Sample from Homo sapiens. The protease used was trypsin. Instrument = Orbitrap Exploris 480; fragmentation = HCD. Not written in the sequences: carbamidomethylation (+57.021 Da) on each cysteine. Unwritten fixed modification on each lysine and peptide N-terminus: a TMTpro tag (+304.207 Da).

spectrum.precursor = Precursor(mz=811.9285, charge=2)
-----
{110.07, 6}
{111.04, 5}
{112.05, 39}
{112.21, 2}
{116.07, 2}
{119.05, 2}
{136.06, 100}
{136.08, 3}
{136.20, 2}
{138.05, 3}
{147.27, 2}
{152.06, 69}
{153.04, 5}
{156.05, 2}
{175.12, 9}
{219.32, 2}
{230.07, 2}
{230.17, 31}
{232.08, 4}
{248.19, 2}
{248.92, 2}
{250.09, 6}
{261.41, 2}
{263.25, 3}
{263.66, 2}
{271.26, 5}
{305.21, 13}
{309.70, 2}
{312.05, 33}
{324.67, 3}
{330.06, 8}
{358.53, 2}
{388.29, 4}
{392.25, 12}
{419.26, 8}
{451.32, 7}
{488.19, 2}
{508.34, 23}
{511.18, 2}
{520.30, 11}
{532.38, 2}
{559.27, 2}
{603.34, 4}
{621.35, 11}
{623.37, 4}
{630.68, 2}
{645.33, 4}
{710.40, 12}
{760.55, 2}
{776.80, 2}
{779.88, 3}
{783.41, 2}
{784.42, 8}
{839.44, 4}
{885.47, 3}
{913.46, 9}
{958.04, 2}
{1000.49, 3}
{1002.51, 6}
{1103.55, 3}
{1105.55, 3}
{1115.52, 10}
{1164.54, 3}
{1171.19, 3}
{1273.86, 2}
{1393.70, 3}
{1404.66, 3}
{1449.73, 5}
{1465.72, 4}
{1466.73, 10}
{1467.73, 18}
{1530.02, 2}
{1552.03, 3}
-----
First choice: SQTYESDGK
Est. probability: 0.99
Other contenders: none
Mods: only the fixed ones; Precursor mass error: -1.2 ppm; Intensity explained: 24%; Bond coverage: 8 of 8; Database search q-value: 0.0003; Source protein: Disintegrin and metalloproteinase domain-containing protein 9 (ADAM9, Q13443); Location: 733-741; Observed mass: 1621.842 Da; Residues the ladder does not order: none
Fragment matches: 136.08: imm Y, 305.21: cleaved tag, 392.25: b1, 451.32: y1, 508.34: y2, 520.30: b2, 603.34: b3-H2O, 621.35: b3, 623.37: y3, 710.40: y4, 784.42: b4, 839.44: y5, 885.47: a5, 913.46: b5, 1000.49: b6, 1002.51: y6, 1103.55: y7, 1115.52: b7